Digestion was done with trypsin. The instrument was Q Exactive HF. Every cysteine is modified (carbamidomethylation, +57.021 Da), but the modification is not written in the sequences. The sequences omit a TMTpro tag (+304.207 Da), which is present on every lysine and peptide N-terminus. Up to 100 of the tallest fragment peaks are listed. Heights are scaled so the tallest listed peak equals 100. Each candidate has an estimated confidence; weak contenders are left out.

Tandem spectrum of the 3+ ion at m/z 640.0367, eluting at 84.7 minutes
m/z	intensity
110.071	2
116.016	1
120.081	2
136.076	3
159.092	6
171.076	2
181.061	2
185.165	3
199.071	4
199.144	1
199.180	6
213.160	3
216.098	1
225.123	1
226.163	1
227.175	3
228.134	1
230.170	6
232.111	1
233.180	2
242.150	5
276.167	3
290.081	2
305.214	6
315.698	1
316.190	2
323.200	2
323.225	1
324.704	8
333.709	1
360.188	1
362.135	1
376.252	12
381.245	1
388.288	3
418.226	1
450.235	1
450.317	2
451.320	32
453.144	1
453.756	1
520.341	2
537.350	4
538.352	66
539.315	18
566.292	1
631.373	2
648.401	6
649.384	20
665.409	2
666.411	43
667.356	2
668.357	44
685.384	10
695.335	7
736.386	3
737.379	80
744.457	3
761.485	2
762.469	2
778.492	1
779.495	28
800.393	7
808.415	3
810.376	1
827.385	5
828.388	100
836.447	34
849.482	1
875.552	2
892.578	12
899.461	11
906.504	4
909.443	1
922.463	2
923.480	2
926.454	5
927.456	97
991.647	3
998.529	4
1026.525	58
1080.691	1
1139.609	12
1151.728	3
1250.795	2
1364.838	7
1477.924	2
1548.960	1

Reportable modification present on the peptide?
Modifications to report: none.

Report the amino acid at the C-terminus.
K, that is, lysine.

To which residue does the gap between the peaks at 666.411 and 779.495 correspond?
Measured gap 113.084 versus residue mass 113.084: a match to leucine or isoleucine (L/I).

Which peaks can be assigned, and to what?
451.320 y1+, 226.163 y1++, 538.352 y2+, 666.411 y3+, 333.709 y3++, 779.495 y4+, 892.578 y5+, 991.647 y6+, 376.252 b1+, 539.315 b2+, 668.357 b3+, 828.388 b4+, 927.456 b5+, 1026.525 b6+, 1139.609 b7+, 520.341 y2-H2O+, 648.401 y3-H2O+, 649.384 y3-NH3+, 324.704 y3-H2O++, 761.485 y4-H2O+, 762.469 y4-NH3+, 381.245 y4-H2O++, 875.552 y5-NH3+, 537.350 y7-NH3++, 810.376 b4-H2O+, 909.443 b5-H2O+, 800.393 a4+, 899.461 a5+, 998.529 a6+, 185.165 internal VL-CO, 199.144 internal VV, 199.180 internal LL-CO, 213.160 internal VL, 216.098 internal QS, 227.175 internal LL, 242.150 internal LQ, 290.081 internal EC, 453.144 internal YEC, 136.076 imm(Y), 305.214 tag ion

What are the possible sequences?
AYECVVLLQSK (confidence 0.99)

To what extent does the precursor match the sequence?
Theoretical m/z 640.0370; mass error -0.4 ppm.